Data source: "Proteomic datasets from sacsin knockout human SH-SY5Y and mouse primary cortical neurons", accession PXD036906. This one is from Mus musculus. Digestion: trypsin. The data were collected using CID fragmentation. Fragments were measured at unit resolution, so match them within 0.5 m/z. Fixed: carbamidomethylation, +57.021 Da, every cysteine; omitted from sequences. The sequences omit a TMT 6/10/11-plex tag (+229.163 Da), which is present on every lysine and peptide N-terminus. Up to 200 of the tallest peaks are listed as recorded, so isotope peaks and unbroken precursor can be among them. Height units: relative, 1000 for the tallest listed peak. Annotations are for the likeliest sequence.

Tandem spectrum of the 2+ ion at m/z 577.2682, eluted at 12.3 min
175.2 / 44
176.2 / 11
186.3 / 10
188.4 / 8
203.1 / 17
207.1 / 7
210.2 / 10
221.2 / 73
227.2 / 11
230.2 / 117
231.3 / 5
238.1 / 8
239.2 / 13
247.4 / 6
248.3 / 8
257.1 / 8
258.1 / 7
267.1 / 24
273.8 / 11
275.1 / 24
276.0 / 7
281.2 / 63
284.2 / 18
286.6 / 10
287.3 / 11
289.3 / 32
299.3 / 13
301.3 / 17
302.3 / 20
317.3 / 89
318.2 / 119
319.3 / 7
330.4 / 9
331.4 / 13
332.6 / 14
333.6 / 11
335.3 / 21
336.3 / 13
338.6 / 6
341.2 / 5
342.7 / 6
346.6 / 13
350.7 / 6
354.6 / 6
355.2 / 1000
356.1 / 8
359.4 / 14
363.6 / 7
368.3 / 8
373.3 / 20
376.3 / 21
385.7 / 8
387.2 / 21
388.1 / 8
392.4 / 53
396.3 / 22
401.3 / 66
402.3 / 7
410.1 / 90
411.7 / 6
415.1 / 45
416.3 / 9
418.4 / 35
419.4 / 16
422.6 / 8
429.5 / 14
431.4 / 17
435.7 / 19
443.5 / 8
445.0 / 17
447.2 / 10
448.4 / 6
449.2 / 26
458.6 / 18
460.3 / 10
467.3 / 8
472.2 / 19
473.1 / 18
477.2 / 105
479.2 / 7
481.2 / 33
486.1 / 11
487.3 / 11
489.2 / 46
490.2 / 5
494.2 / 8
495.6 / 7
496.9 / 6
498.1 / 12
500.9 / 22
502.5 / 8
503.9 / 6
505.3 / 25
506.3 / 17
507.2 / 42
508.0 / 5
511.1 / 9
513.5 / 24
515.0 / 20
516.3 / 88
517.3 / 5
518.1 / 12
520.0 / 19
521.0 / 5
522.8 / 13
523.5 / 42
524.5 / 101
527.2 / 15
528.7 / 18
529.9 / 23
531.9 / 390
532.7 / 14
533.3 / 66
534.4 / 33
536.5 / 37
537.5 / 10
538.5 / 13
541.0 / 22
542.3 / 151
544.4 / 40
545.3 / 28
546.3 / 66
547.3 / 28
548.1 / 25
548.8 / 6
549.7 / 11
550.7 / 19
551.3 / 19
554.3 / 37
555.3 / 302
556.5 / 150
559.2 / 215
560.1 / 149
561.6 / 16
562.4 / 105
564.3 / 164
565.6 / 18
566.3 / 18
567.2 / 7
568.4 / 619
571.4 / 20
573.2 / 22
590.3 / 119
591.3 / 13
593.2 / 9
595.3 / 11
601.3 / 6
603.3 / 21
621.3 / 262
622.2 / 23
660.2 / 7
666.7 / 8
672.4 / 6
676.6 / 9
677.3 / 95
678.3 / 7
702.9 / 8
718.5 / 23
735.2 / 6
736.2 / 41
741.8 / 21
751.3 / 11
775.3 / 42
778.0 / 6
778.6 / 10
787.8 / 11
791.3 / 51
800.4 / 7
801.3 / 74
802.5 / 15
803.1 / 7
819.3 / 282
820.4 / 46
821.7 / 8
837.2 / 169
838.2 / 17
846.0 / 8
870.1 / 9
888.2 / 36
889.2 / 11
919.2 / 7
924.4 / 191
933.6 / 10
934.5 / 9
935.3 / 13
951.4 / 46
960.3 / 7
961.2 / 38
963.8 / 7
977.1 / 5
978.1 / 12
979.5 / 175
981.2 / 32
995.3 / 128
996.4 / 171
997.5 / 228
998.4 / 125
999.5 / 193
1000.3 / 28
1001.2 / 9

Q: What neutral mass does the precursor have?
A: The expression (m/z − 1.00728) × 2 evaluates to 1152.522 Da.

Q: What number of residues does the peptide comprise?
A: It has 8 residues.

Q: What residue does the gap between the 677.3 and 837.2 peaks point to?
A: The interval measures 159.9 and matches cysteine (C) with carbamidomethylation, residue mass 160.0.

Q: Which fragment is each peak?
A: 175.2 (y1); 335.3 (y2); 533.3 (y4); 267.1 (y4++); 590.3 (y5); 677.3 (y6); 837.2 (y7); 317.3 (b1); 477.2 (b2); 564.3 (b3); 621.3 (b4); 718.5 (b5); 979.5 (b7); 318.2 (y2-NH3); 516.3 (y4-NH3); 573.2 (y5-NH3); 546.3 (b3-H2O); 603.3 (b4-H2O); 289.3 (a1); 449.2 (a2); 819.3 (b6 or y7-H2O); 568.4 (parent-H2O++); 517.3 (y4-NH3 M+1); 591.3 (y5 M+1); 622.2 (b4 M+1); 678.3 (y6 M+1); 838.2 (y7 M+1)

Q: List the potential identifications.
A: SCSGPTCR (prob. 0.99)